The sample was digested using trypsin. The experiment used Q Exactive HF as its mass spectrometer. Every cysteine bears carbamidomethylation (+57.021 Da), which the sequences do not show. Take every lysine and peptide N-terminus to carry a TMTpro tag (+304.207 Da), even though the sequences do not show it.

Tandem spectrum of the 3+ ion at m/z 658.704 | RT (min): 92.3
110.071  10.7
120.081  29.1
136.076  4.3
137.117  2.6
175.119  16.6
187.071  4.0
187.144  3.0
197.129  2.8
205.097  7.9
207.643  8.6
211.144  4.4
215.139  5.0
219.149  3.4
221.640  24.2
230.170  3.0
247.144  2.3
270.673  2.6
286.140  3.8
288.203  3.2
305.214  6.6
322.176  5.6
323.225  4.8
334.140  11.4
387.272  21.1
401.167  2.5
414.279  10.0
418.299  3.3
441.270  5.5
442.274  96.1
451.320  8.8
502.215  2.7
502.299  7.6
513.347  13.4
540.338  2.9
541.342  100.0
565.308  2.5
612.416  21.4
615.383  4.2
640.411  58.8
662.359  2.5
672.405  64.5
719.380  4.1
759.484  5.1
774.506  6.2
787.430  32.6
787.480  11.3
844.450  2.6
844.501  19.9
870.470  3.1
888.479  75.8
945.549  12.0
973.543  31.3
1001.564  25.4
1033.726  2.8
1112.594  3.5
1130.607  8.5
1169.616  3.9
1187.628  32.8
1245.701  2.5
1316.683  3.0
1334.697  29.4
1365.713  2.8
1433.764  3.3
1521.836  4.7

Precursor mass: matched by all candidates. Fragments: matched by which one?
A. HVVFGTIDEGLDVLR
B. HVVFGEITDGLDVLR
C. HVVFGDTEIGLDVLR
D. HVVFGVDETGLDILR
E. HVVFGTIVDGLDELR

Pick B, HVVFGEITDGLDVLR.

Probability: 0.99
Fragment assignments:
110.071: H immonium
120.081: F immonium
175.119: y(1)
187.071: int. GE
187.144: int. IT-CO
197.129: int. IT-H2O
205.097: int. FG
215.139: int. IT
219.149: int. VF-CO
221.640: b(1) 2+
247.144: int. VF
286.140: int. DGL
288.203: y(2)
305.214: intact tag
334.140: int. FGE
387.272: y(3)
401.167: int. DGLD
414.279: a(1)
441.270: int. LDVL
442.274: b(1)
502.299: y(4)
513.347: a(2)
541.342: b(2)
612.416: a(3)
615.383: y(5)
640.411: b(3)
672.405: y(6)
759.484: a(4)
787.430: y(7)
787.480: b(4)
844.501: b(5)
870.470: y(8)-H2O
888.479: y(8)
945.549: a(6)
973.543: b(6)
1001.564: y(9)
1112.594: y(10)-H2O
1130.607: y(10)
1169.616: y(11)-H2O
1187.628: y(11)
1316.683: y(12)-H2O
1334.697: y(12)
1433.764: y(13)